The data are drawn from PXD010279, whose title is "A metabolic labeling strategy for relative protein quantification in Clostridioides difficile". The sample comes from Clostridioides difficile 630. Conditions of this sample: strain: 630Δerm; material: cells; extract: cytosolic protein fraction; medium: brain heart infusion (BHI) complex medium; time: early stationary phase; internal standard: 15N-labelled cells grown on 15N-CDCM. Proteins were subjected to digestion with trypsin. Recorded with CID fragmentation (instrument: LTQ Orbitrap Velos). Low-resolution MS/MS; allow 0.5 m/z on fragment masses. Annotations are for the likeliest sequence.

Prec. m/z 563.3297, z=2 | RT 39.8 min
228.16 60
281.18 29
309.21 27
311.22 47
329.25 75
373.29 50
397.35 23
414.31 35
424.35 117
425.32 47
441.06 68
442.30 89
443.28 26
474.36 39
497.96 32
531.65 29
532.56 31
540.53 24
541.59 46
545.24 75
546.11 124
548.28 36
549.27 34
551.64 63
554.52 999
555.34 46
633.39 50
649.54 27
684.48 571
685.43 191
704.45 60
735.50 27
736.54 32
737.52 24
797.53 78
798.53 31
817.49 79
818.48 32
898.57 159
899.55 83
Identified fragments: 373.29 [y3 +PEK], 474.36 [y4 +T], 684.48 [y6 +PI], 797.53 [y7 +L], 898.57 [y8 +T], 228.16 [b2 +IN], 329.25 [b3 +T], 442.30 [b4 +L], 311.22 [b3-H2O], 424.35 [b4-H2O], 735.50 [b7-H2O], 736.54 [b7-NH3], 414.31 [a4], 554.52 [precursor-H2O++], 443.28 [b4 isotope], 685.43 [y6 isotope], 798.53 [y7 isotope], 899.55 [y8 isotope]
ID: INTLPITPEK
Assignment confidence: secure, 99%
Lower-ranked matches: none found
Calculated mass: 1124.6441 Da; Explained intensity: 73%; Backbone bonds with an ion: 5 of 9; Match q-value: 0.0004; From protein: Xanthine dehydrogenase subunit XdhD,molybdopterin-binding (XdhD, Q188G6); Location: 738-747; Taxon: Clostridioides difficile; Measured neutral mass: 1124.645 Da; Order not fixed by the main ion series: I1-N2, P5-I6, P8-K10